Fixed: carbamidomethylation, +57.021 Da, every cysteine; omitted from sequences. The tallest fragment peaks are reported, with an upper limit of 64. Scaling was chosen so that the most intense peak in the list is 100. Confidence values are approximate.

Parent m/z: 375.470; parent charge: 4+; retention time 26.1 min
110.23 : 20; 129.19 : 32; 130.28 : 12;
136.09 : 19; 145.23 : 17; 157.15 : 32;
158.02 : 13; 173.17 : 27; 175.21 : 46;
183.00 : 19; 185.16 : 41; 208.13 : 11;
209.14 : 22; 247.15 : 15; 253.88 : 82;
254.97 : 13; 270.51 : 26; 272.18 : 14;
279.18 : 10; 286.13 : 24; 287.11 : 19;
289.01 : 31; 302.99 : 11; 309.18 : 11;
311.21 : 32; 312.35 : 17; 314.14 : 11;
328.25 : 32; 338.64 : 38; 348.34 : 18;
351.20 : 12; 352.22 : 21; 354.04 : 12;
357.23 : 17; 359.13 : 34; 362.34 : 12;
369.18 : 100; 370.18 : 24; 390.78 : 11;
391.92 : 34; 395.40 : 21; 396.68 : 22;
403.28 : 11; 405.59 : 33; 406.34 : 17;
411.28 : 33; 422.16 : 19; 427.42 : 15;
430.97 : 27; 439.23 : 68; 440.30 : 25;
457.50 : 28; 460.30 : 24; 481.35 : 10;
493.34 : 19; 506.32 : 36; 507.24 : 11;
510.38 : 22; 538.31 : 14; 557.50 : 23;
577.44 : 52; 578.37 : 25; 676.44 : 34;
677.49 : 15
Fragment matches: 175.21 [y1], 272.18 [y2], 369.18 [y3], 185.16 [y3++], 506.32 [y4], 577.44 [y5], 676.44 [y6], 395.40 [y7++], 430.97 [y8++], 481.35 [y9++], 311.21 [b3], 439.23 [b4], 538.31 [b5], 157.15 [y1-H2O], 351.20 [y3-H2O], 129.19 [a1], 110.23 [immonium H], 370.18 [y3 isotope], 440.30 [b4 isotope], 507.24 [y4 isotope], 578.37 [y5 isotope], 677.49 [y6 isotope]
Top candidate: RPGQVTALVAHPPR, high
Modifications: none
Formula: C66H111N23O17
Monoisotopic mass: 1497.8528 Da
Intensity explained: 43%
Bonds covered: 11 of 13
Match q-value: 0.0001
Measured neutral mass: 1497.851 Da
Order taken from the database: R1-G3

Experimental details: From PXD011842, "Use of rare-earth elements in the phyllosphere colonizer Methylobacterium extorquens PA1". Biological source: Methylorubrum extorquens PA1. The enzyme used for digestion was trypsin. Acquisition: HCD on Orbitrap Fusion. Expect fragment mass errors of up to 0.5 m/z.